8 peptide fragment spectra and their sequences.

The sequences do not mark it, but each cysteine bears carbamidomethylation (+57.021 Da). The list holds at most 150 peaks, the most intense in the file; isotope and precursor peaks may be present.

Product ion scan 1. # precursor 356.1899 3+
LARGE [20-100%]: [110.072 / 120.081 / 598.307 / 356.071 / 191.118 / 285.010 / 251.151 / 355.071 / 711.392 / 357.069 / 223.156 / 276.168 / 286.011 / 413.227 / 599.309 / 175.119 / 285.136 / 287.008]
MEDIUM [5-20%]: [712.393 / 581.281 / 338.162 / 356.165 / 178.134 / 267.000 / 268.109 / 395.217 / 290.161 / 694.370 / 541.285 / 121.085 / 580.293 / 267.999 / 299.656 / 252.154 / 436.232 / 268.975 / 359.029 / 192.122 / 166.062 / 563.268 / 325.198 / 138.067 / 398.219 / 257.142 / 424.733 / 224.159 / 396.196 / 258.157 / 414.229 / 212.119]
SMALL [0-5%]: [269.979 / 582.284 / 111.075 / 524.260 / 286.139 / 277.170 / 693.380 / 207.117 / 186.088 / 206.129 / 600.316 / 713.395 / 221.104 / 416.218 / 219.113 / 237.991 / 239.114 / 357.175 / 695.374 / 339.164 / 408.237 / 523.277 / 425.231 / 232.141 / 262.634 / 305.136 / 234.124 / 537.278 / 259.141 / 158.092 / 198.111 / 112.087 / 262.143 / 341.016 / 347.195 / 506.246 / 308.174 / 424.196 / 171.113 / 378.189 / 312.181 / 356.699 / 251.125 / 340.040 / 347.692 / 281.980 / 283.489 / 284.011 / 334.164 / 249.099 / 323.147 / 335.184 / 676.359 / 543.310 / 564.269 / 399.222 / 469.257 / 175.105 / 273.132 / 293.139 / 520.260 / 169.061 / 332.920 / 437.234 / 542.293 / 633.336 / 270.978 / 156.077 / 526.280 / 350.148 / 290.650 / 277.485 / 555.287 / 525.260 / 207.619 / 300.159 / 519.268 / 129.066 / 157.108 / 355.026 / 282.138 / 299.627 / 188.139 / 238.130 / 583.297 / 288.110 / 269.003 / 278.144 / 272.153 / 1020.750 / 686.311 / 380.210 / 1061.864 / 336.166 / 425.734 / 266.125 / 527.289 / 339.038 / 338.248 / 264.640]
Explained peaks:
y1 175.119
y2 276.168
y3 413.227
y3++ 207.117
y4 541.285
y5 598.307
y5++ 299.656
y6 711.392
y7++ 424.733
y7+++ 283.489
b2 219.113
b4 469.257
b5 526.280
y1-H2O 157.108
y1-NH3 158.092
y2-H2O 258.157
y2-NH3 259.141
y3-H2O 395.217
y3-H2O++ 198.111
y4-H2O 523.277
y4-NH3 524.260
y4-H2O++ 262.143
y4-NH3++ 262.634
y5-H2O 580.293
y5-NH3 581.281
y5-H2O++ 290.650
y6-H2O 693.380
y6-NH3 694.370
y6-H2O++ 347.195
y7-NH3++ 416.218
b3-H2O 338.162
a2 191.118
int(LG) 171.113
int(GQ) 186.088
int(HT-H2O) 221.104
int(HL-CO) 223.156
int(QH-CO) 238.130
int(HT) 239.114
int(HL) 251.151
int(FH-CO) 257.142
int(QH) 266.125
int(FH) 285.136
int(HLG) 308.174
int(GQH) 323.147
int(FHL) 398.219
int(GQHT) 424.196
int(HLGQ) 436.232
immonium H 110.072
immonium R-NH3 112.087
immonium F 120.081
immonium H isotope 111.075
immonium F isotope 121.085
a2 isotope 192.122
y3++ isotope 207.619
int(HL-CO) isotope 224.159
int(HL) isotope 252.154
y2 isotope 277.170
int(FH) isotope 286.139
y5++ isotope 300.159
b3-H2O isotope 339.164
int(FHL) isotope 399.222
y3 isotope 414.229
y7++ isotope 425.231
y7++ 2nd isotope 425.734
int(HLGQ) isotope 437.234
y4-NH3 isotope 525.260
y4 isotope 542.293
y5-NH3 isotope 582.284
y5 isotope 599.309
y5 2nd isotope 600.316
y6-NH3 isotope 695.374
y6 isotope 712.393
y6 2nd isotope 713.395
Proposed sequence: AFHLGQHTR (confidence 0.99)
Mods: none | Molecular formula: C47H71N17O12 | Matched intensity: 65% | Backbone bonds with an ion: 7 of 8 | Protein match: E3 ubiquitin-protein ligase ZSWIM2 (ZSWIM2, Q8NEG5) | Organism: Homo sapiens | Observed mass: 1065.548 Da | Stretches of unproven order: A1-F2

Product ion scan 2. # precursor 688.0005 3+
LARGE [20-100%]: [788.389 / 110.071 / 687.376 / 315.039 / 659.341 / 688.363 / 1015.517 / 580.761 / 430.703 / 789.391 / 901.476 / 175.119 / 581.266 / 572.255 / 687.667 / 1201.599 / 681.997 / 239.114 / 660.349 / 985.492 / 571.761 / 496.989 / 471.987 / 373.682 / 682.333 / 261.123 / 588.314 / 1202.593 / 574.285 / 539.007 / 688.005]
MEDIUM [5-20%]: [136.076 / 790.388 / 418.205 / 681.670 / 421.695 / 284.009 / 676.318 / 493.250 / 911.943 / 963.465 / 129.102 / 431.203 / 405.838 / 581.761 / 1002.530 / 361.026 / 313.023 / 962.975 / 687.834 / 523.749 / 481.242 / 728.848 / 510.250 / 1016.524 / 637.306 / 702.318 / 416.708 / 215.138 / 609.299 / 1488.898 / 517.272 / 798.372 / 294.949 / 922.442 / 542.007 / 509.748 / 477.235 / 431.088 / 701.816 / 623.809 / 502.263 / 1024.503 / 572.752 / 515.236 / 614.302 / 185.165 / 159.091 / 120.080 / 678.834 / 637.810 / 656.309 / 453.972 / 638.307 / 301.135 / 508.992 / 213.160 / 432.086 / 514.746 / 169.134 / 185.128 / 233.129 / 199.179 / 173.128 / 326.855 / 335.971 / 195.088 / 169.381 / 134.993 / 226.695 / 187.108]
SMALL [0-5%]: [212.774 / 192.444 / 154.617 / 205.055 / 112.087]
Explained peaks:
y1 175.119
y3 418.205
y4 517.272
y5 588.314
y6 659.341
y7 788.389
y8 901.476
y9 1015.517
y10 1201.599
y15++ 911.943
b2 239.114
b4 481.242
b5 609.299
b6++ 373.682
b7++ 430.703
b8++ 523.749
b9++ 580.761
b10++ 637.306
b7-H2O++ 421.695
b8-H2O++ 514.746
b8-NH3++ 515.236
b9-H2O++ 571.761
b9-NH3++ 572.255
precursor-H2O+++ 681.670
precursor-NH3+++ 681.997
precursor+++ 687.667
int(TL) 215.138
immonium H 110.071
immonium R-NH3 112.087
immonium W 159.091
b7++ isotope 431.203
b9-NH3++ isotope 572.752
b9++ isotope 581.266
b10++ isotope 637.810
b10++ 2nd isotope 638.307
y6 isotope 660.349
precursor-NH3+++ isotope 682.333
precursor+++ isotope 688.005
y7 isotope 789.391
y7 2nd isotope 790.388
y9 isotope 1016.524
y10 isotope 1202.593
Proposed sequence: HTLEQHNWNIEAAVQDR selected as M+1 (confidence 0.90)
Mods: none | Molecular formula: C88H133N29O29 | Matched intensity: 58% | Backbone bonds with an ion: 13 of 16 | Protein match: FAS-associated factor 2 (FAF2, Q96CS3) | Organism: Homo sapiens | Observed mass: 2060.980 Da (M+1 peak) | Stretches of unproven order: H1-T2, L3-E4, Q15-D16

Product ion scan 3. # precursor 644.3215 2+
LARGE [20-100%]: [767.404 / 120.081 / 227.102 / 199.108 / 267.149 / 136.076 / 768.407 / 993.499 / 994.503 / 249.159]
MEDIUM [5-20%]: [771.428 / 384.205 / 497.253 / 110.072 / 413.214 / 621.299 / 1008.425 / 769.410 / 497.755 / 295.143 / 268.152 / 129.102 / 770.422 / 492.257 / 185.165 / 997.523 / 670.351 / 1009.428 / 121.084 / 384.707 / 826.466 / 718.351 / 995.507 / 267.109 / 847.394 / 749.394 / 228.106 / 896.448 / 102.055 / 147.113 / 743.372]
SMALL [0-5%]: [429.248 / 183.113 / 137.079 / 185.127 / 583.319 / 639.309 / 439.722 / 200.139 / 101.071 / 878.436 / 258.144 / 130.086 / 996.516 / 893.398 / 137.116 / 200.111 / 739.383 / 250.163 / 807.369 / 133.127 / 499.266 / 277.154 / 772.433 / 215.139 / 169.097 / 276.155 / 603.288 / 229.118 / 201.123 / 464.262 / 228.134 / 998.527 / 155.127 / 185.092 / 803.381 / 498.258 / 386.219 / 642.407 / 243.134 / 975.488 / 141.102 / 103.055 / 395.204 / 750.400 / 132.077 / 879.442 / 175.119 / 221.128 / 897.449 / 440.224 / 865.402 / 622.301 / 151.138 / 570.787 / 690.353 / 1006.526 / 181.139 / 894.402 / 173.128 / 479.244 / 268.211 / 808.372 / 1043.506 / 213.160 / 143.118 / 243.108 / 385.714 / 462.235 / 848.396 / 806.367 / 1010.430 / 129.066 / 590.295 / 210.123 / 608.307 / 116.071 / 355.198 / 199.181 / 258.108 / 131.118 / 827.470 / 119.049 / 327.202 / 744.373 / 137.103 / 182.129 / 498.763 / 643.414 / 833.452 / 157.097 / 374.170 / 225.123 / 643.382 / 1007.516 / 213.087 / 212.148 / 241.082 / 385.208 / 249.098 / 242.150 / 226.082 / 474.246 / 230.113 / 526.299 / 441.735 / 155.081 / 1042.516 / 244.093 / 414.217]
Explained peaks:
y1 147.113
y2 276.155
y3 413.214
y4 526.299
y5 583.319
y6 670.351
y7 767.404
y7++ 384.205
y8 896.448
y9 993.499
y9++ 497.253
y10++ 570.787
b2 295.143
y1-H2O 129.102
y1-NH3 130.086
y2-H2O 258.144
y3-H2O 395.204
y7-H2O 749.394
y8-H2O 878.436
y8-H2O++ 439.722
y9-H2O 975.488
a2 267.149
int(PS-CO) 157.097
int(PS) 185.092
int(PE-CO) 199.108
int(PE) 227.102
int(HE-H2O) 249.098
int(HE) 267.109
int(PSGL) 355.198
int(FPE) 374.170
int(PSGLH) 492.257
int(PSGLHE) 621.299
immonium E 102.055
immonium H 110.072
immonium F 120.081
immonium F isotope 121.084
int(PE-CO) isotope 200.111
int(PE) isotope 228.106
a2 isotope 268.152
y7++ isotope 384.707
y7++ 2nd isotope 385.208
y3 isotope 414.217
y8-H2O++ isotope 440.224
y9++ isotope 497.755
y9++ 2nd isotope 498.258
y9++ 3rd isotope 498.763
int(PSGLHE) isotope 622.301
y7-H2O isotope 750.400
y7 isotope 768.407
y7 2nd isotope 769.410
y8-H2O isotope 879.442
y8 isotope 897.449
y9 isotope 994.503
y9 2nd isotope 995.507
y9 3rd isotope 996.516
Proposed sequence: FFPEPSGLHEK (confidence 0.99)
Mods: none | Molecular formula: C61H86N14O17 | Matched intensity: 66% | Backbone bonds with an ion: 10 of 10 | Protein match: Paired mesoderm homeobox protein 2A (PHOX2A, O14813) | Organism: Homo sapiens | Observed mass: 1286.628 Da | Stretches of unproven order: none

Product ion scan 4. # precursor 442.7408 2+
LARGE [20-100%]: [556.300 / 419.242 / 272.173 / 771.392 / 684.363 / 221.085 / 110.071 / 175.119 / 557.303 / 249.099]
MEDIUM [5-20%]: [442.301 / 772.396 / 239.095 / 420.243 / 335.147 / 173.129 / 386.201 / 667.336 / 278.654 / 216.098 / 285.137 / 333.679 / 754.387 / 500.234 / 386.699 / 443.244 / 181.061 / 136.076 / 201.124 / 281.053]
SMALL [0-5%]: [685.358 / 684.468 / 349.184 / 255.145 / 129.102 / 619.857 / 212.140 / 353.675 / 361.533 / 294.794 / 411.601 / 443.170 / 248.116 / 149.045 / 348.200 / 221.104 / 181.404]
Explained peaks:
y1 175.119
y2 272.173
y3 419.242
y4 556.300
y4++ 278.654
y5 684.363
y6 771.392
y6++ 386.201
b2 201.124
y2-NH3 255.145
y5-NH3 667.336
a2 173.129
int(SQ) 216.098
int(HF) 285.137
immonium H 110.071
y6++ isotope 386.699
y3 isotope 420.243
y4 isotope 557.303
y6 isotope 772.396
Proposed sequence: ISQHFPR (confidence 0.99)
Mods: none | Molecular formula: C40H61N13O10 | Matched intensity: 70% | Backbone bonds with an ion: 6 of 6 | Protein match: E3 ubiquitin-protein ligase ZSWIM2 (ZSWIM2, Q8NEG5) | Organism: Homo sapiens | Observed mass: 883.467 Da | Stretches of unproven order: none

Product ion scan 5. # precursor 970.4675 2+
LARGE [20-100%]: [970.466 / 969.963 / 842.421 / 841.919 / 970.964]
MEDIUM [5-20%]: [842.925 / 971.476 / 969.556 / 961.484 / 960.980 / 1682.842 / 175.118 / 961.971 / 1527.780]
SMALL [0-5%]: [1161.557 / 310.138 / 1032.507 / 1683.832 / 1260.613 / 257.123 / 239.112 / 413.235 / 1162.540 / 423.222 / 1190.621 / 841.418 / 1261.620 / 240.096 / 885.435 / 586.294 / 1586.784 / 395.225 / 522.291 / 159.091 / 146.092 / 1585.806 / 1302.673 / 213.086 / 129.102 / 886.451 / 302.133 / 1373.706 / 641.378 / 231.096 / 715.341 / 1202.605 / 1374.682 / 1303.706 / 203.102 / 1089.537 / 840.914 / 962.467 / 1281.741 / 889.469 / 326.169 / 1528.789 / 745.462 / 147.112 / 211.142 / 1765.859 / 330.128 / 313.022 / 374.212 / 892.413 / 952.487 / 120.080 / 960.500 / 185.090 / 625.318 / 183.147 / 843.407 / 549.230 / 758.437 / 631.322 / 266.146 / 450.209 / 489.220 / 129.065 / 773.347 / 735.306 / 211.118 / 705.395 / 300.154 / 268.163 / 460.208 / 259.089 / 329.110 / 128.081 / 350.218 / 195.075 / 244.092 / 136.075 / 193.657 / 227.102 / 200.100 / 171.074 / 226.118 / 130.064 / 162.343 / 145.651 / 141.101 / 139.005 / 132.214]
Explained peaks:
y1 175.118
y4 586.294
y5 715.341
y7 885.435
y8 1032.507
y9 1161.557
y10 1260.613
y11 1373.706
y13 1585.806
y14 1682.842
y14++ 841.919
b2 257.123
b2-H2O 239.112
b2-NH3 240.096
b5-NH3 549.230
precursor-H2O++ 960.980
int(PD-CO) 185.090
int(PD) 213.086
int(QP) 226.118
int(AVE) 300.154
int(PPD) 310.138
int(PDL) 326.169
int(PPDL) 423.222
int(PPDLV) 522.291
immonium F 120.080
immonium Y 136.075
y14++ isotope 842.421
y14++ 2nd isotope 842.925
precursor-H2O++ isotope 961.484
y10 isotope 1261.620
y14 isotope 1683.832
Proposed sequence: QQPPDLVEFAVEYFTR selected as M+1 (confidence 0.85)
Mods: none | Molecular formula: C90H131N21O27 | Matched intensity: 35% | Backbone bonds with an ion: 10 of 15 | Protein match: cAMP-dependent protein kinase type II-alpha regulatory subunit (PRKAR2A, P13861) | Organism: Homo sapiens | Observed mass: 1938.920 Da (M+1 peak) | Stretches of unproven order: P4-D5, A10-V11, Y13-T15

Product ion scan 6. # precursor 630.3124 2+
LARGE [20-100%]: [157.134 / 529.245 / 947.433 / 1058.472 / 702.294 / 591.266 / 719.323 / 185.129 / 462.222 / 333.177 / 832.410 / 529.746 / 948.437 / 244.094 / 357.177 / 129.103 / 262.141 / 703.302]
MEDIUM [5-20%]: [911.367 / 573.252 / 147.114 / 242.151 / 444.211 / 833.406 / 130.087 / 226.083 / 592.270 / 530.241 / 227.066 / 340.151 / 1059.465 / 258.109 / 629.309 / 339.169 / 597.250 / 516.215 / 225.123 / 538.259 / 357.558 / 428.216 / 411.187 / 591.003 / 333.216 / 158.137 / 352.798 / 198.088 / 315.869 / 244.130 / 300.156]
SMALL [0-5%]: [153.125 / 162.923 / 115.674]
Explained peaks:
y1 147.114
y2 262.141
y3 333.177
y4 462.222
y5 591.266
y6 719.323
y7 832.410
y8 947.433
b2 185.129
b4 428.216
y1-H2O 129.103
y1-NH3 130.087
y2-H2O 244.130
y4-H2O 444.211
y5-H2O 573.252
y6-NH3 702.294
y9-NH3 1058.472
y9-H2O++ 529.245
b4-NH3 411.187
a2 157.134
int(LQ) 242.151
int(QD) 244.094
int(QE) 258.109
int(LQD) 357.177
a2 isotope 158.137
y9-H2O++ isotope 529.746
y5 isotope 592.270
y6-NH3 isotope 703.302
y7 isotope 833.406
y8 isotope 948.437
Proposed sequence: ALQDLQEEADK (confidence 0.99)
Mods: none | Molecular formula: C52H86N14O22 | Matched intensity: 85% | Backbone bonds with an ion: 9 of 10 | Protein match: Cilia- and flagella-associated protein 53 (CFAP53, Q96M91) | Organism: Homo sapiens | Observed mass: 1258.610 Da | Stretches of unproven order: A1-L2

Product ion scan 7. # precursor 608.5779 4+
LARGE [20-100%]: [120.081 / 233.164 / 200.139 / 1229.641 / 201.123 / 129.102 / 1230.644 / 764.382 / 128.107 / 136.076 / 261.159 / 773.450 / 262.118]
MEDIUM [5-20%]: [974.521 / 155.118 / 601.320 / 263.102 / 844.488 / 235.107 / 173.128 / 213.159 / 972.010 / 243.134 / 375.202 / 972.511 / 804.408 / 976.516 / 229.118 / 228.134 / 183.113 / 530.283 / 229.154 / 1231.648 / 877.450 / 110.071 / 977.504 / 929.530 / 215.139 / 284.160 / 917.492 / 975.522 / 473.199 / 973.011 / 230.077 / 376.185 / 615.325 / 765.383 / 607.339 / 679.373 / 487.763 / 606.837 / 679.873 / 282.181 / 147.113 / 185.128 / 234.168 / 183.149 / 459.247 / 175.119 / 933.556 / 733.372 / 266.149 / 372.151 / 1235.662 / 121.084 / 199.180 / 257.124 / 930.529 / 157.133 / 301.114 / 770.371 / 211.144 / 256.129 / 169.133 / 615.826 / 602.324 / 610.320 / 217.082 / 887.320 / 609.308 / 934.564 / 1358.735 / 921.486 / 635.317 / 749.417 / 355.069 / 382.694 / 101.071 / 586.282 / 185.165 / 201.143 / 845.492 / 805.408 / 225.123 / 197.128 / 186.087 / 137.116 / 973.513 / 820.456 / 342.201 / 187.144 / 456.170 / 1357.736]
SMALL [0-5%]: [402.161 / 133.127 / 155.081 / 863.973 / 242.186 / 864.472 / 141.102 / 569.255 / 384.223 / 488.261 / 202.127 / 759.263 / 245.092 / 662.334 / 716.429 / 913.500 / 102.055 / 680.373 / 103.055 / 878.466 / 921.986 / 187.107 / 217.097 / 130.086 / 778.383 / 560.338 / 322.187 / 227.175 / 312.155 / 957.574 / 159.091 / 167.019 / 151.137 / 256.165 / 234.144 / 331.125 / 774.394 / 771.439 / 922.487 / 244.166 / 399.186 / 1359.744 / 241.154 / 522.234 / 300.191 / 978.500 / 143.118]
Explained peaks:
y1 175.119
y2 322.187
y3 459.247
y4 530.283
y5 601.320
y6 764.382
y6++ 382.694
y8 974.521
y8++ 487.763
y11 1229.641
y11++ 615.325
y12 1357.736
y12++ 679.373
y14++ 771.439
y16++ 863.973
y17++ 921.486
y18++ 972.010
b2 261.159
b3 375.202
a2 233.164
int(PGT) 256.129
int(AAI) 256.165
int(NAA) 257.124
int(DNA) 301.114
int(TDN) 331.125
int(DNAA) 372.151
int(KPGT) 384.223
int(TDNA) 402.161
immonium H 110.071
immonium F 120.081
immonium Y 136.076
immonium F isotope 121.084
a2 isotope 234.168
y8++ isotope 488.261
y5 isotope 602.324
y11++ isotope 615.826
y12++ isotope 679.873
y12++ 2nd isotope 680.373
y6 isotope 765.383
y16++ isotope 864.472
y17++ isotope 921.986
y17++ 2nd isotope 922.487
y18++ isotope 972.511
y18++ 2nd isotope 973.011
y18++ 3rd isotope 973.513
y8 isotope 975.522
y11 isotope 1230.644
y11 2nd isotope 1231.648
y12 isotope 1358.735
y12 2nd isotope 1359.744
Proposed sequence: IFNITDNAAIKPGTPLYAAHFR selected as M+1 (confidence 0.90)
Mods: none | Molecular formula: C113H172N30O30 | Matched intensity: 43% | Backbone bonds with an ion: 15 of 21 | Protein match: Large ribosomal subunit protein uL3m (MRPL3, P09001) | Organism: Homo sapiens | Observed mass: 2430.282 Da (M+1 peak) | Stretches of unproven order: I1-F2, N7-A8, A9-I10, P12-T14, P15-L16

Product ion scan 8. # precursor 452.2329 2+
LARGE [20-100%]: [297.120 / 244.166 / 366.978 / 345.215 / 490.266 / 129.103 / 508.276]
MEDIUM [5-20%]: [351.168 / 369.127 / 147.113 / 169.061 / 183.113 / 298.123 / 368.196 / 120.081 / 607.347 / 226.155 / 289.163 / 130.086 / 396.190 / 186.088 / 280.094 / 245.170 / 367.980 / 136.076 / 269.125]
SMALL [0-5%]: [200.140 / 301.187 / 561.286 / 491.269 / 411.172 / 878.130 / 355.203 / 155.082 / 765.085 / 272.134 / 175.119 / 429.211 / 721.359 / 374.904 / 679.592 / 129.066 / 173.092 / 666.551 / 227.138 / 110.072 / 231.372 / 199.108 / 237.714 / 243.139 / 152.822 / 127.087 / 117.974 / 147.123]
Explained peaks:
y1 147.113
y2 244.166
y3 345.215
y4 508.276
y5 607.347
b2 169.061
b3 297.120
b4 396.190
y1-H2O 129.103
y1-NH3 130.086
y2-H2O 226.155
y2-NH3 227.138
y4-H2O 490.266
b3-NH3 280.094
a3 269.125
a4 368.196
int(GQ) 186.088
int(TP) 199.108
immonium Y 136.076
y2 isotope 245.170
b3 isotope 298.123
y4-H2O isotope 491.269
Proposed sequence: (pyro)-QGQVYTPK (confidence 0.99)
Mods: cyclisation to pyroglutamate on the N-terminus | Molecular formula: C41H62N10O13 | Matched intensity: 67% | Backbone bonds with an ion: 6 of 7 | Protein match: E3 ubiquitin-protein ligase ZSWIM2 (ZSWIM2, Q8NEG5) | Organism: Homo sapiens | Observed mass: 902.451 Da | Stretches of unproven order: Q1-G2

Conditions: Sampled organism(s): Homo sapiens. Proteolytic enzyme: trypsin. Ion dissociation was performed by HCD.